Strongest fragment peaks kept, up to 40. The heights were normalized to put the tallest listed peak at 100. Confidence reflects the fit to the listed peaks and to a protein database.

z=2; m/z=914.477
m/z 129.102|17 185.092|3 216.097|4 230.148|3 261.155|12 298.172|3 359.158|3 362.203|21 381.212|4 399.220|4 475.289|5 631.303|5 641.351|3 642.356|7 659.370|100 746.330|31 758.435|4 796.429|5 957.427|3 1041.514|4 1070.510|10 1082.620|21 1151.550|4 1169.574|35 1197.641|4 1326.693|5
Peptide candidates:
* GASGTKEDPNLVPSITNK | very high
Mods: none
Chemical formula: C77H130N22O29
Calculated mass: 1826.9374 Da
Bond coverage: 10 of 17
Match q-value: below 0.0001
Order not shown by the fragments: G1-S3, G4-K6, P9-N10, P13-S14, N17-K18
Identified fragments:
m/z 129.102|17 [y1-18] 185.092|3 [int. PS] 216.097|4 [b3] 230.148|3 [int. TK] 261.155|12 [y2] 298.172|3 [?] 359.158|3 [?] 362.203|21 [y3] 381.212|4 [?] 399.220|4 [int. PSIT] 475.289|5 [y4] 631.303|5 [b7] 641.351|3 [?] 642.356|7 [?] 659.370|100 [y6] 746.330|31 [b8] 758.435|4 [y7] 796.429|5 [?] 957.427|3 [b10] 1041.514|4 [?] 1070.510|10 [b11] 1082.620|21 [y10] 1151.550|4 [?] 1169.574|35 [b12] 1197.641|4 [y11] 1326.693|5 [y12]

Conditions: The study's record names Macaca mulatta and Rattus norvegicus. Sample details: material: dorsolateral prefrontal cortex; time: 19.5 years of age; age group: aged, low tau phosphorylation; extract: heat-stable fraction, total lysate (unenriched). Digested with trypsin. Mass spectrometer used: Q Exactive.